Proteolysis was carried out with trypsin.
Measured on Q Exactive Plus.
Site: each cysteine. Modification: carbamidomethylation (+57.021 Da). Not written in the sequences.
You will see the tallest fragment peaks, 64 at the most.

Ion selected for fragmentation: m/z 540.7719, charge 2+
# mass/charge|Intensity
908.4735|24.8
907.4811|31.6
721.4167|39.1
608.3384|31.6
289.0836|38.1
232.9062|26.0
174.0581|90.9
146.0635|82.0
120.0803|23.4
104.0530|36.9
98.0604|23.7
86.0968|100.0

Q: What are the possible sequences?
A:
1. (+42.01)-MDALNFLSK [very likely]

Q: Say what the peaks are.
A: 86.0968 L/I immonium, 174.0581 b1, 146.0635 a1, 721.4167 y6, 289.0836 b2, 104.0530 M immonium, 907.4811 y8, 608.3384 y5, 120.0803 F immonium

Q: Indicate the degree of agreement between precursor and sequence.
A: That is an error of -2.7 ppm, since the calculated m/z is 540.7733.

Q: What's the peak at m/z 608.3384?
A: The identity of the m/z 608.3384 peak is y5: the last 5 residues (NFLSK), charge 1+.

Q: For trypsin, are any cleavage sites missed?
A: None.